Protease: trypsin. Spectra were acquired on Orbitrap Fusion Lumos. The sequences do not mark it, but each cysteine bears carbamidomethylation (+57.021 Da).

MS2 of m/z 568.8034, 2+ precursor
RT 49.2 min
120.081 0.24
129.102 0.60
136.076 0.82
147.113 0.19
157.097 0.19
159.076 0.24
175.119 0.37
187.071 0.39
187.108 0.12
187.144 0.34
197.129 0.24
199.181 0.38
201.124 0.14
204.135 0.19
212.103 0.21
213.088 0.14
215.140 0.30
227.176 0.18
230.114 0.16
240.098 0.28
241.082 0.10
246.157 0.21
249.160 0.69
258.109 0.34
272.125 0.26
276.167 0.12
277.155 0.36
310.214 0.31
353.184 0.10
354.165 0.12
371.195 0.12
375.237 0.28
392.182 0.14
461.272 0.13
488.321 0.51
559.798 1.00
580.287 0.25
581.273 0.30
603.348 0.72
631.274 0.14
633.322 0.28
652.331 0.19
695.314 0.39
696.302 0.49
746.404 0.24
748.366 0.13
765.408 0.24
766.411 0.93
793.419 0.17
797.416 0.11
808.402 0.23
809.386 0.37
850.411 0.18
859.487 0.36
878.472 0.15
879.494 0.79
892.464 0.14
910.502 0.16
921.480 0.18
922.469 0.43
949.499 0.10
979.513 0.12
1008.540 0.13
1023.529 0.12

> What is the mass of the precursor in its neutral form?
1135.592 Da, where the mass equals 2 times (m/z − 1.00728).

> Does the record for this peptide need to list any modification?
No modification to report.

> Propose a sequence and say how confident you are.
QELYDIVTR
Estimated probability: 99%

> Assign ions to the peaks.
ion	m/z
Imm-Y	136.076
y1	175.119
a2	230.114
b2-H2O	240.098
b2-NH3	241.082
b2	258.109
y2	276.167
b3-H2O	353.184
b3-NH3	354.165
b3	371.195
y3	375.237
internal LYD	392.182
y4	488.321
p-H2O++	559.798
y5	603.348
b5-H2O	631.274
y6	766.411
y7	879.494
y8	1008.540

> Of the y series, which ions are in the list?
y1, y2, y3, y4, y5, y6, y7 and y8.

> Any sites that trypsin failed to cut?
The peptide contains none.